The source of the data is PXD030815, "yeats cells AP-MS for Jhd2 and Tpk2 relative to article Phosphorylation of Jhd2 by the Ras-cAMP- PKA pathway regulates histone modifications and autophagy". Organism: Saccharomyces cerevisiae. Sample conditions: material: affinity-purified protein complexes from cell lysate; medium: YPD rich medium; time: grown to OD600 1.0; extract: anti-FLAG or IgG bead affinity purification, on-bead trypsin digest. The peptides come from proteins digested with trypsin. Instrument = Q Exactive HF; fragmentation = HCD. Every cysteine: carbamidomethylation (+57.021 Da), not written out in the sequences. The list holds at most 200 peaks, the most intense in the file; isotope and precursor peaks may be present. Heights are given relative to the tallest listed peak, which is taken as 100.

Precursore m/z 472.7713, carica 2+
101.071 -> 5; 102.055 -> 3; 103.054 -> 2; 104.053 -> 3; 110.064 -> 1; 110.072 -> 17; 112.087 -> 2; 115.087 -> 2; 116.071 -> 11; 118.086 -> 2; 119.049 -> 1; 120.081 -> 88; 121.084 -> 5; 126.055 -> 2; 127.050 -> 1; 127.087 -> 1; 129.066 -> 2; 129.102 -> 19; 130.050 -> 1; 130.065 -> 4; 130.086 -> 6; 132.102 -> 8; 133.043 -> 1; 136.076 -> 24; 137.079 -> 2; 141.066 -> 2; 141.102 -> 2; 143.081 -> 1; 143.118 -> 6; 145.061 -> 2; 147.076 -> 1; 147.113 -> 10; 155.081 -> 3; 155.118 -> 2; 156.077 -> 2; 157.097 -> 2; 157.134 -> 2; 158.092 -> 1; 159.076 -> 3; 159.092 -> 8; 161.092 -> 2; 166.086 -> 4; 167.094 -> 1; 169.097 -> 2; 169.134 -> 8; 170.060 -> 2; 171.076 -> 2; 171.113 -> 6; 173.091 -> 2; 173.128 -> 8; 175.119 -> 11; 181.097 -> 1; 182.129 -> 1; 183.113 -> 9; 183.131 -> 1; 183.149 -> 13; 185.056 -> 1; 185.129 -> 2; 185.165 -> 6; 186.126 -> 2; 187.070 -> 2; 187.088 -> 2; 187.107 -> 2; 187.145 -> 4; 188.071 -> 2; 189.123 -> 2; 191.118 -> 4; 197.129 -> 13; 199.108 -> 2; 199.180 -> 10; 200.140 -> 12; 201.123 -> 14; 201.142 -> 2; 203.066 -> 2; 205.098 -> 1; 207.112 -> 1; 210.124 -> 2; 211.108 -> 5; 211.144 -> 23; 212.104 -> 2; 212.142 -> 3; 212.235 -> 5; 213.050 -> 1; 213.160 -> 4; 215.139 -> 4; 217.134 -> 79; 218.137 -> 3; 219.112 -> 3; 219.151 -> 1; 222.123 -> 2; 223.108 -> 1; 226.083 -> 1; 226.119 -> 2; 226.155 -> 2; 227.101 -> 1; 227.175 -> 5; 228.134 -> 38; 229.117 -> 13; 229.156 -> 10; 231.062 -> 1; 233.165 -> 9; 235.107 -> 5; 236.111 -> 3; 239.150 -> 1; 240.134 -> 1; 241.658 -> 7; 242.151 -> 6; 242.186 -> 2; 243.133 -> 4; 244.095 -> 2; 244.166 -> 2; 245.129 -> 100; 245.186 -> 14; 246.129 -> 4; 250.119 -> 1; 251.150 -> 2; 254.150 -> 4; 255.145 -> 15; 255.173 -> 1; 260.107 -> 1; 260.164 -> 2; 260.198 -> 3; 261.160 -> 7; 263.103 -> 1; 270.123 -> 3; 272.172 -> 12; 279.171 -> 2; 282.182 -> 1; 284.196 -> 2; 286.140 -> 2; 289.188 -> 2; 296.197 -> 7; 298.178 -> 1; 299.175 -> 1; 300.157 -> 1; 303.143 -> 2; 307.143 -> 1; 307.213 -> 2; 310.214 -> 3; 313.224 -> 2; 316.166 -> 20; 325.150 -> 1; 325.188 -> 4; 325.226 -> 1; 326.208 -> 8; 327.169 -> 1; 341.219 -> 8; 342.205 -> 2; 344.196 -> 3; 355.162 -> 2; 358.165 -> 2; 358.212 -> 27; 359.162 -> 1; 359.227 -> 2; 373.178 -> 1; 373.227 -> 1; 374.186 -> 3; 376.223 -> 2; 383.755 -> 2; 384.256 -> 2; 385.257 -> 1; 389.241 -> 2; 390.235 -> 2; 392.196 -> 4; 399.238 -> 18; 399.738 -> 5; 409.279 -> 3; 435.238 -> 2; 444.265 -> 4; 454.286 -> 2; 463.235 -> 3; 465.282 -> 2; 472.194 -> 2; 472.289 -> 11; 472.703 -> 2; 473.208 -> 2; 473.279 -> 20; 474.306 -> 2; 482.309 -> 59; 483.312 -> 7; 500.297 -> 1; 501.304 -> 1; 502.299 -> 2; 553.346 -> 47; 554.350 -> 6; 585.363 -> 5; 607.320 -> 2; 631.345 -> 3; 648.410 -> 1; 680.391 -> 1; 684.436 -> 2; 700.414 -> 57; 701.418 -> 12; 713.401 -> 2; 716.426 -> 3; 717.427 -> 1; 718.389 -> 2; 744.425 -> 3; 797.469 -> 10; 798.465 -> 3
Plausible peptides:
1. FPFAPIPR | near certain, 99%
Modifications: none
Error: +0.1 ppm
Bond coverage: 6 of 7
From protein: Eukaryotic translation initiation factor 3 subunit G (TIF35, Q04067)
Precursor neutral mass: 943.528 Da
Peptide ends: one end was not made by the enzyme
Fragment matches: 112.087 -> R-17 immonium; 120.081 -> F immonium; 121.084 -> F immonium M+1; 141.102 -> internal AP-28; 158.092 -> y(1)-17; 169.097 -> internal AP; 175.119 -> y(1); 183.149 -> internal PI-28; 191.118 -> internal FA-28; 211.144 -> internal PI; 217.134 -> a(2); 218.137 -> a(2) M+1; 219.112 -> internal FA; 241.658 -> y(4)^2; 245.129 -> b(2); 255.145 -> y(2)-17; 272.172 -> y(2); 282.182 -> internal API; 316.166 -> internal PFA; 374.186 -> b(3)-18; 392.196 -> b(3); 399.238 -> y(7)^2; 399.738 -> y(7)^2 M+1; 435.238 -> a(4); 463.235 -> b(4); 465.282 -> y(4)-17; 482.309 -> y(4); 483.312 -> y(4) M+1; 553.346 -> y(5); 554.350 -> y(5) M+1; 700.414 -> y(6); 701.418 -> y(6) M+1; 797.469 -> y(7); 798.465 -> y(7) M+1